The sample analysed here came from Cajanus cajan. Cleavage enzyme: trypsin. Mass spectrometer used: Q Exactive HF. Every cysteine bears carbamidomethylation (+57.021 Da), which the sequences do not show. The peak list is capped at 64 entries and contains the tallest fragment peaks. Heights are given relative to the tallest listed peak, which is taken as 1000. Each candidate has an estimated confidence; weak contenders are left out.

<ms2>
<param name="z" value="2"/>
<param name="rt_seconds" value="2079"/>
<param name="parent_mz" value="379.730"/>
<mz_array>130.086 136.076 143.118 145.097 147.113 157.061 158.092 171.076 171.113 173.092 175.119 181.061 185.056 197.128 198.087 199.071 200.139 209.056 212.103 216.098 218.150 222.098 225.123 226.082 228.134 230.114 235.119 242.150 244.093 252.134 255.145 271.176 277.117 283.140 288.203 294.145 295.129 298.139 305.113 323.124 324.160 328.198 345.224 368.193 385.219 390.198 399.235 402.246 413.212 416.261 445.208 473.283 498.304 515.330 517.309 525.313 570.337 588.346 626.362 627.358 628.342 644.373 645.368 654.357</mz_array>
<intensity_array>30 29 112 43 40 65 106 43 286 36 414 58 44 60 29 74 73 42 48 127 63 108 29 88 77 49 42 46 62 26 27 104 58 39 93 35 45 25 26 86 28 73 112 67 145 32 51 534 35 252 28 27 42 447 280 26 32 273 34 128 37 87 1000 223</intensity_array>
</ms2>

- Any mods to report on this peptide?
  None to report.

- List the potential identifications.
  #1 LGATAGLR	99%

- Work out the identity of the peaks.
  645.368 (y7); 175.119 (y1); 171.113 (b2); 517.309 (y5); 588.346 (y6); 416.261 (y4); 627.358 (y7-H2O); 345.224 (y3); 143.118 (a2); 158.092 (y1-NH3); 271.176 (y2-NH3); 288.203 (y2); 328.198 (y3-NH3); 399.235 (y4-NH3); 230.114 (int GAT); 212.103 (int GAT-H2O); 242.150 (b3); 145.097 (int AT-CO); 628.342 (y7-NH3); 173.092 (int AT); 570.337 (y6-H2O)